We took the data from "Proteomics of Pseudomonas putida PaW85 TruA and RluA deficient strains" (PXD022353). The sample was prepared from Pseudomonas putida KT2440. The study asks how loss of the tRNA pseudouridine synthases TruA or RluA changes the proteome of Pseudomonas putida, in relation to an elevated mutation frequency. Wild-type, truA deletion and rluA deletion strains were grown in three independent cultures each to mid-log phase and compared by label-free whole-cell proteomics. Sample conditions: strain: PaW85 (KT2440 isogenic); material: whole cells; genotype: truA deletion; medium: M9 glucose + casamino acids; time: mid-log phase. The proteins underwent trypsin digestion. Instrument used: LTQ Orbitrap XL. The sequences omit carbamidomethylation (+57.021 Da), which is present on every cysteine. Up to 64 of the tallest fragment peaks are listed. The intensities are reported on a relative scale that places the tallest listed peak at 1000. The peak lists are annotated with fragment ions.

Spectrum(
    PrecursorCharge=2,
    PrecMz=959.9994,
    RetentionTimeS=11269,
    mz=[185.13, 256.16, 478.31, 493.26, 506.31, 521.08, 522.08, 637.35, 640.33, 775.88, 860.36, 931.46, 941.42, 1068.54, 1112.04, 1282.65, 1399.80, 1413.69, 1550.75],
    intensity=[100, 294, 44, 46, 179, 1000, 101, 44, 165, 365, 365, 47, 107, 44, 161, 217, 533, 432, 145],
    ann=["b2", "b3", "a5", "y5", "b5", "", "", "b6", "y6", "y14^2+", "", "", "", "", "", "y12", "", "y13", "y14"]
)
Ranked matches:
- ALALHMDVDTLVFTGSTK - 90%
Molecular formula: C85H139N21O27S
Explained intensity: 46%
Bonds covered: 7 of 17
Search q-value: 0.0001
Species: Pseudomonas putida
Precursor neutral mass: 1917.984 Da
Residues whose order the peaks leave open: A1-L2, D7-V12, T14-K18